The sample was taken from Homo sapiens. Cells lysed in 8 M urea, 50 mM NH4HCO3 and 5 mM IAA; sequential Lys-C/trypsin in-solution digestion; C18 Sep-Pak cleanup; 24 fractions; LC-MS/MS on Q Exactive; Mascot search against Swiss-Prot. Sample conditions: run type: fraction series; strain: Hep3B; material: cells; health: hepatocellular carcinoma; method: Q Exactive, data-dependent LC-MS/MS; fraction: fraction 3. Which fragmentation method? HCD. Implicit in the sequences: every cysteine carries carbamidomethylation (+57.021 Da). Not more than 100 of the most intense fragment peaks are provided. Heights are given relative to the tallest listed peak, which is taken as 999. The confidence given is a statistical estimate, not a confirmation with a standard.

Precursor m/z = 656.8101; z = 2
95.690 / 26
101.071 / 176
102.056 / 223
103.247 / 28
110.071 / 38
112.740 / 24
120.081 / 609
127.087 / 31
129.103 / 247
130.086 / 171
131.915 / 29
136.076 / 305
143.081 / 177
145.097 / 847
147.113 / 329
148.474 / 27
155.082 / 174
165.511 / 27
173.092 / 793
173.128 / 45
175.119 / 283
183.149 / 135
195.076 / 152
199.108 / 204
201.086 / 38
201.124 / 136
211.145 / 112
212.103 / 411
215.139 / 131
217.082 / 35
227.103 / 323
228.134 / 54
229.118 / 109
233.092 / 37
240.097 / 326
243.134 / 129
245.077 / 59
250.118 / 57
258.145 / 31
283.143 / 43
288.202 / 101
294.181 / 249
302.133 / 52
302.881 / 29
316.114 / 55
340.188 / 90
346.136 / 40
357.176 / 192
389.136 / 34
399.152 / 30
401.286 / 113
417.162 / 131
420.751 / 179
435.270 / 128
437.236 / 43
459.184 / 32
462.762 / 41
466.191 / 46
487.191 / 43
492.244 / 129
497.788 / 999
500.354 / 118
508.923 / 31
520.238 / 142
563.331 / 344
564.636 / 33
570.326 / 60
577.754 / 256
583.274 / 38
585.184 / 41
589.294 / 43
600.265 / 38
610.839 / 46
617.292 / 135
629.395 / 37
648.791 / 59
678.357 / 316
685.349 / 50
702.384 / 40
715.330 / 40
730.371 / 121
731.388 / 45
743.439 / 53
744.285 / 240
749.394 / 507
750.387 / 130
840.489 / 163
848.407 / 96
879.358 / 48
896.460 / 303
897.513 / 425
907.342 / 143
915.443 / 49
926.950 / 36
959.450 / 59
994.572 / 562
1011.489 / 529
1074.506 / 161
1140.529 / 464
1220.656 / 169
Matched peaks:
ion	m/z
imm Q	101.071
imm E	102.056
imm F	120.081
a2	145.097
b2-H2O	155.082
b2	173.092
y1	175.119
y2	288.202
b3	302.133
internal AED	316.114
b4-H2O	399.152
b4	417.162
y3	435.270
y4	563.331
y5	678.357
y6-H2O	731.388
y6	749.394
y7	896.460
y8	1011.489
y9	1140.529
Proposed sequence: TAEDFADQFLR (almost certain)
Modified residues: none
Theoretical neutral mass: 1311.6095 Da
Precursor error: -3.0 ppm
Share of listed intensity explained: 38%
Cleavages seen: 9 of 10
Protein match: Surfeit locus protein 4 (SURF4, O15260)
Location: 9-19
Taxon: Homo sapiens
Measured neutral mass: 1311.606 Da
Order not shown by the fragments: T1-A2